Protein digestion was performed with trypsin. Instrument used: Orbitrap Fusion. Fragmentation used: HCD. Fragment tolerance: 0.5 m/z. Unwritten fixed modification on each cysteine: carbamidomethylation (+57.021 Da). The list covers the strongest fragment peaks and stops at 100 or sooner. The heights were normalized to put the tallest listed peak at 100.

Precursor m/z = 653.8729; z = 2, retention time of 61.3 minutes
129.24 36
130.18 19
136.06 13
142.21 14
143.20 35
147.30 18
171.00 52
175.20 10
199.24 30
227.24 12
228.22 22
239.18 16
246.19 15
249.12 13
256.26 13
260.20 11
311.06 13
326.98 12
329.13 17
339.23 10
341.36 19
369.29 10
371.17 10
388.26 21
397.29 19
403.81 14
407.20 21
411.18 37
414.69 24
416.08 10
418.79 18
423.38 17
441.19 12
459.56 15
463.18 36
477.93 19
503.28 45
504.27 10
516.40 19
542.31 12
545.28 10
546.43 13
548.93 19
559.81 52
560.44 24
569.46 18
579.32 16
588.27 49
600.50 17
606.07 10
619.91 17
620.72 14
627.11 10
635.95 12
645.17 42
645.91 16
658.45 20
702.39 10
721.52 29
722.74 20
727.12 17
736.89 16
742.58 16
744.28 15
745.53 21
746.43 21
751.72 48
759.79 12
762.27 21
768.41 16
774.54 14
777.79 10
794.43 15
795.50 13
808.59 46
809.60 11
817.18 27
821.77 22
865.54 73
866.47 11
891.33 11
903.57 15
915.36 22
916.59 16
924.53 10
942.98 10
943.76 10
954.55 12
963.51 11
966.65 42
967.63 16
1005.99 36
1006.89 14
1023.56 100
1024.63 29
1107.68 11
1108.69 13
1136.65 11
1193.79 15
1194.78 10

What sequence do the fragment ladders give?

Since the precursor at m/z 653.8729 has charge 2+, its neutral mass is 1305.731 Da.

The y ions, taken from the C-terminus, build up from water plus a proton (19.018):
y1 147.30: +128.28 = K/Q
y2 260.20: +112.90 = L/I
y3 407.20: +147.00 = F
y? 721.52: +314.32 = a gap (could be K/Q + W, in either order)
y? 808.59: +87.07 = S
y? 865.54: +56.95 = G
y? 966.65: +101.11 = T
y? 1023.56: +56.91 = G
y? 1136.65: +113.09 = L/I
y? 1193.79: +57.14 = G
Mass difference, last y ion to MH+: 112.95 = L/I

The b ladder begins at 1.007 (a proton) and is read from the N-terminus:
b2 171.00: +169.99 = a gap (could be A + V, or G + L/I, in either order)
b4 341.36: +170.36 = a gap (could be A + V, or G + L/I, in either order)

Partial sequence: LGLGTGS<314.32>FL(K/Q). L stands for leucine or isoleucine, which have the same mass.

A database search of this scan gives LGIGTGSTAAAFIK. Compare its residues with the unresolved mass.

- TAAA: calculated 314.159, observed 314.32
Whole peptide: calculated 1305.729 Da, measured 1305.731.

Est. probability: 99%
Fragment matches: y1 +K 147.30, y2 +I 260.20, y3 +F 407.20, y7 721.52, y8 +S 808.59, y9 +G 865.54, y10 +T 966.65, y11 +G 1023.56, y12 +I 1136.65, y13 +G 1193.79, b2 +LG 171.00, b4 +IG 341.36, y1-H2O 129.24, a2 143.20, a3 256.26, prec-H2O++ 645.17, y8 isotope 809.60, y9 isotope 866.47, y10 isotope 967.63, y11 isotope 1024.63, y13 isotope 1194.78